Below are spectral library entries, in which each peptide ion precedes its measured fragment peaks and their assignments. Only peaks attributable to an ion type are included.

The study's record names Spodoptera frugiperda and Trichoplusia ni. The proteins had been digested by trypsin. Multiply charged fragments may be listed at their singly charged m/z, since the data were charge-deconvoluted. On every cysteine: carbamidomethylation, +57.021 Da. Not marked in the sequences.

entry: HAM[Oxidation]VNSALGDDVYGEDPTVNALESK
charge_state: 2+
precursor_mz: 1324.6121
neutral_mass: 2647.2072
质荷比;相对强度 [%];归属
110.072;28.4;imm. H
129.102;11.2;y1-H2O
181.110;13.7;a2
209.104;41.7;b2
234.145;34.5;y2
338.128;11.5;b3-H2O
345.177;24.8;y3-H2O
356.139;15.6;b3
363.185;15.0;y3
412.219;8.1;internal-PTVN
427.213;14.7;a4
455.208;17.0;b4
476.272;22.3;y4
483.257;13.7;internal-PTVNA
505.253;8.8;b5-CH4SO
547.310;22.0;y5
569.249;13.7;b5
661.352;46.9;y6
663.321;11.8;b7-CH4SO
709.303;9.3;b7-H2O
727.319;15.5;b7
760.420;10.7;y7
776.407;17.2;b8-CH4SO
812.408;9.6;a8
840.402;22.3;b8
948.452;8.6;b10-CH4SO
958.521;100.0;y9
1012.450;9.0;b10
1063.480;11.6;b11-CH4SO
1073.550;14.3;y10
1127.481;8.2;b11
1162.552;12.6;b12-CH4SO
1226.551;21.6;b12
1259.614;24.1;y12
1422.675;14.0;y13
1626.699;25.7;b16-CH4SO
1690.701;25.4;b16
Posterior probability: 99%

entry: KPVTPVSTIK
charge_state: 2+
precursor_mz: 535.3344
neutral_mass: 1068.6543
质荷比;相对强度 [%];归属
129.102;85.9;y1-H2O
130.086;34.2;y1-NH3
147.113;45.5;y1
169.134;60.5;internal-PV-CO
197.128;42.0;internal-PV
209.128;8.6;b2-NH3
226.155;16.9;b2
260.197;13.2;y2
284.161;12.0;internal-PVS
298.176;32.6;internal-PVT
307.213;18.8;b3-H2O
325.223;9.2;b3
361.244;10.1;y3
385.207;15.2;internal-TPVS
408.261;6.7;b4-H2O
426.271;13.8;b4
448.277;22.7;y4
494.298;7.8;internal-PVTPV
581.329;11.2;internal-PVTPVS
644.397;81.9;y6
691.412;8.6;b7-H2O
745.445;69.1;y7
792.459;15.6;b8-H2O
810.472;15.9;b8
844.514;34.1;y8
923.555;23.4;b9
941.566;100.0;y9
1069.664;16.6;precursor
Posterior probability: 99%

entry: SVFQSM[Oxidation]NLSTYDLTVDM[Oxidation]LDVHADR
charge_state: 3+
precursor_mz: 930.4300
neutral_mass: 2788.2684
质荷比;相对强度 [%];归属
110.071;11.8;imm. H
120.081;100.0;imm. F
136.076;29.1;imm. Y
159.113;57.9;a2
175.119;37.3;y1
187.107;37.9;b2
201.123;10.3;internal-LS
228.134;9.5;internal-NL
235.074;15.3;internal-SM[Oxidation]
276.134;42.5;internal-FQ
290.145;9.4;y2
334.176;9.4;b3
349.117;15.4;internal-SM[Oxidation]N
361.183;21.7;y3
380.146;8.5;internal-TYD
467.176;8.3;internal-STYD
498.241;37.9;y4
544.241;10.4;y9++
597.310;39.7;y5
712.336;28.0;y6
825.422;15.2;y7
908.458;23.9;y8-CH4SO
972.455;13.7;y8
1023.483;35.2;y9-CH4SO
1087.480;36.5;y9
1122.552;21.7;y10-CH4SO
1186.551;17.1;y10
1223.598;23.2;y11-CH4SO
1287.598;21.8;y11
1336.682;8.5;y12-CH4SO
1400.678;9.1;y12
1451.709;13.3;y13-CH4SO
1515.710;8.8;y13
Posterior probability: 99%

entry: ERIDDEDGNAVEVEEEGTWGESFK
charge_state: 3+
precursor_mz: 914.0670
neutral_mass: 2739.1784
质荷比;相对强度 [%];归属
120.081;10.0;imm. F
129.103;7.7;y1-H2O
130.086;7.6;y1-NH3
147.113;13.9;y1
159.092;10.1;imm. W
201.123;15.6;internal-ID-CO
229.119;25.5;internal-ID
241.082;10.5;internal-EE-H2O
259.092;12.4;internal-EE
294.181;10.5;y2
381.213;24.8;y3
510.255;8.6;y4
567.279;33.8;y5
629.289;11.6;b5
753.358;23.2;y6
758.332;7.7;b6
854.400;9.9;y7
873.359;19.8;b7
911.426;34.4;y8
930.376;11.3;b8
1040.469;20.1;y9
1044.422;42.1;b9
1087.463;17.6;b19++
1115.459;100.0;b10
1169.510;29.0;y10
1186.534;10.5;a11
1197.512;8.0;b11-NH3
1214.528;25.3;b11
1280.537;7.2;y11-H2O
1298.555;22.1;y11
1343.571;38.5;b12
1397.624;11.2;y12
1442.638;7.3;b13
1526.666;11.0;y13
Posterior probability: 99%